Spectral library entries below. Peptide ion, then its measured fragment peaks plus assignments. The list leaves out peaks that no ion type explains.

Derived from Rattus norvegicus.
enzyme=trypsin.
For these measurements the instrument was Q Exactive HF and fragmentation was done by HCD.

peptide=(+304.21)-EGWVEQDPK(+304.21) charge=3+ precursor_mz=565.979
[
mz 451.320, relInt 100, label y1
mz 548.374, relInt 84, label y2
mz 677.359, relInt 62, label b3
mz 649.364, relInt 57, label a3
mz 491.279, relInt 43, label b2
mz 305.215, relInt 36, label cleaved tag
mz 274.690, relInt 27, label y2++
mz 159.092, relInt 25, label immonium W
mz 434.258, relInt 24, label b1
mz 776.428, relInt 17, label b4
mz 244.093, relInt 9, label QD internal
mz 406.262, relInt 7, label a1
mz 748.433, relInt 6, label a4
mz 229.118, relInt 6, label VE internal
mz 905.469, relInt 6, label b5
mz 663.400, relInt 5, label y3
mz 201.124, relInt 4, label VE-CO internal
]
ID confidence: secure, 99%